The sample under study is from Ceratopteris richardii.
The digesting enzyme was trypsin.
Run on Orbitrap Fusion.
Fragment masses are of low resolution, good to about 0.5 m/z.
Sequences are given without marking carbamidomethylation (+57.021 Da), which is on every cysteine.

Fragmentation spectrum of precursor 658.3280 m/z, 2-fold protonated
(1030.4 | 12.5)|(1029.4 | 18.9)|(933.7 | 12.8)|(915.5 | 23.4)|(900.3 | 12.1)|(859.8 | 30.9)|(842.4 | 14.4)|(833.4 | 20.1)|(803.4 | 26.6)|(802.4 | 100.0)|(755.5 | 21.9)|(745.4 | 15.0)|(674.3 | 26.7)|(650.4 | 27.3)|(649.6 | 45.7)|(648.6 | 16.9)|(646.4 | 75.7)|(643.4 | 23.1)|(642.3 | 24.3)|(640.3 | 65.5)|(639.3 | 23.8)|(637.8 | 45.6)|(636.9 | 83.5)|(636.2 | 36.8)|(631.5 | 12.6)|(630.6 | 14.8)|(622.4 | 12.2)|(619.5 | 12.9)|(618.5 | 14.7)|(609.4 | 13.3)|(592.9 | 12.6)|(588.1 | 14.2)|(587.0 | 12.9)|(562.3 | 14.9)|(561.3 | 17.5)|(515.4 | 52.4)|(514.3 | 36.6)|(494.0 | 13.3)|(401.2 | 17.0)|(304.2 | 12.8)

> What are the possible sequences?
AAEEIGALQEER [0.99]

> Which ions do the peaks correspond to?
ion	m/z
y7	802.4
prec-H2O(2+)	649.6
b5	514.3
y5	674.3
y7+i	803.4
b7	642.3
y8	915.5
b8	755.5
y4	561.3
b4	401.2
y6	745.4
y2	304.2